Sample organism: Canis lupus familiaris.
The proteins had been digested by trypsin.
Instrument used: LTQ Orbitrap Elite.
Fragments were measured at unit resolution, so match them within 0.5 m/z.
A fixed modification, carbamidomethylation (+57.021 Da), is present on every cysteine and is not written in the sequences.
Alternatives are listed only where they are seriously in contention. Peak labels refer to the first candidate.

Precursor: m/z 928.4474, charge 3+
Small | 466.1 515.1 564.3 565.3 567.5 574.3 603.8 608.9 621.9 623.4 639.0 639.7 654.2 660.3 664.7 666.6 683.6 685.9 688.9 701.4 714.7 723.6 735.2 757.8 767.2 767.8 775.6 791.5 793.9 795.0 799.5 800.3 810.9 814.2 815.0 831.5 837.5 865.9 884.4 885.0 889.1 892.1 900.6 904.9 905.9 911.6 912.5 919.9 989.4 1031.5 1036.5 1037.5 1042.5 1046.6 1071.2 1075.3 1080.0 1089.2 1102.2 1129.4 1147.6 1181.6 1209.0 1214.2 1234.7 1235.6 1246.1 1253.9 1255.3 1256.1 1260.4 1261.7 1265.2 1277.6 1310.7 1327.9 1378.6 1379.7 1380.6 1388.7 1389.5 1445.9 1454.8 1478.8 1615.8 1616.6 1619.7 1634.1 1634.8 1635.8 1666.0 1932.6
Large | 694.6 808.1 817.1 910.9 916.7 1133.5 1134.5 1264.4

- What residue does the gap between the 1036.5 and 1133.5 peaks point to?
  The separation is 97.0, consistent with proline (P) at residue mass 97.1.

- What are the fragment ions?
  1036.5 y9
1133.5 y10
567.5 y10 2+
1234.7 y11
1378.6 y13
1619.7 y15
1264.4 y24 2+
1277.6 b12
775.6 b15 2+
1046.6 b21 2+
916.7 y17-H2O 2+
1255.3 y24-H2O 2+
466.1 b4-NH3
564.3 b5-H2O
565.3 b5-NH3
694.6 b13-H2O 2+
817.1 b16-H2O 2+
1134.5 y10 M+1
1379.7 y13 M+1

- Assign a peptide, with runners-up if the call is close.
  1. QQPEVGASHETLQGSTPGSTVEETWK (99%)